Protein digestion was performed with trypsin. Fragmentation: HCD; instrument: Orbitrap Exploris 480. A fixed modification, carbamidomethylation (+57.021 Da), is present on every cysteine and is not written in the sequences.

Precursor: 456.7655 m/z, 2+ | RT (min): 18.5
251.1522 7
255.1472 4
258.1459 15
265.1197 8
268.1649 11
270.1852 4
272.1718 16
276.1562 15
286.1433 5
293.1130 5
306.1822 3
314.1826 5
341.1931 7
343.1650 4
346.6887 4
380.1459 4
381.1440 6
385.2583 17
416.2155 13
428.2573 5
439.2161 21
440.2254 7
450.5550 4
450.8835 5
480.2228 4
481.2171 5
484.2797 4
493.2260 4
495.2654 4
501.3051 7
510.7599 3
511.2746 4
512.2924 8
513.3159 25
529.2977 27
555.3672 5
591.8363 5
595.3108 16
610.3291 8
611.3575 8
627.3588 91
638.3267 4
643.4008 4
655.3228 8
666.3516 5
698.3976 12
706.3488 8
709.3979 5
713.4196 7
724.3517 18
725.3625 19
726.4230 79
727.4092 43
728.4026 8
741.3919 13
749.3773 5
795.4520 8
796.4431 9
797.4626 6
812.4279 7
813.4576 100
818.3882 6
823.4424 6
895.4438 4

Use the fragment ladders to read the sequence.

With a charge of 2+, the precursor at m/z 456.7655 amounts to 911.516 Da as a neutral molecule.

The y series is read from the C-terminus and starts from water plus a proton (19.018):
y2 272.1718: +253.1540 = a gap consistent with P + R
y3 385.2583: +113.0865 = L/I
y4 513.3159: +128.0576 = Q
y5 627.3588: +114.0429 = N
y6 726.4230: +99.0642 = V
y7 813.4576: +87.0346 = S
Beyond the last y ion, up to the whole peptide (MH+): 99.07 = V

These singly charged ions give only part of the sequence: VSVNQL<gap 253.1540>. Any L could be I.

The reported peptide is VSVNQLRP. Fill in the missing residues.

253.1540: RP, 253.154 by calculation
The whole peptide comes to 911.519 Da, against 911.516 measured.

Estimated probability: 99%
Peak assignments: 813.4576: y7 | 627.3588: y5 | 726.4230: y6 | 513.3159: y4 | 385.2583: y3 | 272.1718: y2 | 268.1649: b3-18 | 610.3291: y5-17 | 795.4520: y7-18 | 512.2924: int NQLR | 797.4626: b7 | 709.3979: y6-17 | 314.1826: y5^2 | 255.1472: y2-17